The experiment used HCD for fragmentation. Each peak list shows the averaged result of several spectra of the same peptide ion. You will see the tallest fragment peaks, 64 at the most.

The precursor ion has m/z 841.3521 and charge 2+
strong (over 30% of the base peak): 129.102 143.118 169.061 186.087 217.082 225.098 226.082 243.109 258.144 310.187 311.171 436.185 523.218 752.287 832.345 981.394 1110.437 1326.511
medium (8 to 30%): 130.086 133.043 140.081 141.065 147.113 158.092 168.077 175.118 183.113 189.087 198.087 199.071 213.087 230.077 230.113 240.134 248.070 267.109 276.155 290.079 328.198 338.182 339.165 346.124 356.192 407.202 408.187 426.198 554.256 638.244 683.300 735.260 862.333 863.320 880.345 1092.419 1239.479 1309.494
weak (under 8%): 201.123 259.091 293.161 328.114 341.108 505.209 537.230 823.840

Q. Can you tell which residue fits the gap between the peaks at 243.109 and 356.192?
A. The separation is 113.083, consistent with leucine or isoleucine (L/I) at residue mass 113.084.

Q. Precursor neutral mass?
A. 1680.690 Da, where the mass equals 2 times (m/z − 1.00728).

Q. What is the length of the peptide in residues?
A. The peptide is 15 residues long.

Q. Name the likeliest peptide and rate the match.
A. QGGISEETQNDSC[Carbamidomethyl]EK
P(correct): 0.99

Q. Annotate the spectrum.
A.
129.102  y1-H2O
130.086  y1-NH3
133.043  imm. C(cam)
147.113  y1
158.092  a2
168.077  b2-H2O
169.061  b2-NH3
183.113  internal IS-H2O
186.087  b2
189.087  internal SE-CO
199.071  internal SE-H2O
201.123  internal IS
217.082  internal SE
225.098  b3-H2O
226.082  b3-NH3
230.077  internal ND
230.113  internal TQ
243.109  b3
248.070  internal SC[Carbamidomethyl]
258.144  y2-H2O
259.091  internal EE
276.155  y2
290.079  internal C[Carbamidomethyl]E
328.114  internal SEE-H2O
328.198  a4
338.182  b4-H2O
339.165  b4-NH3
346.124  internal SEE
356.192  b4
426.198  b5-NH3
436.185  y3
505.209  y4-H2O
523.218  y4
554.256  b6-H2O
638.244  y5
683.300  b7-H2O
735.260  y6-NH3
752.287  y6
832.345  precursor-H2O²⁺
862.333  y7-H2O
863.320  y7-NH3
880.345  y7
981.394  y8
1092.419  y9-H2O
1110.437  y9
1239.479  y10
1309.494  y11-NH3
1326.511  y11

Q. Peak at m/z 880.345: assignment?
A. m/z 880.345 is y7: the last 7 residues (QNDSCEK), charge 1+.

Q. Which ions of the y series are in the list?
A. y1, y2, y3, y4, y5, y6, y7, y8, y9, y10 and y11.

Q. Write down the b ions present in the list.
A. b2, b3 and b4.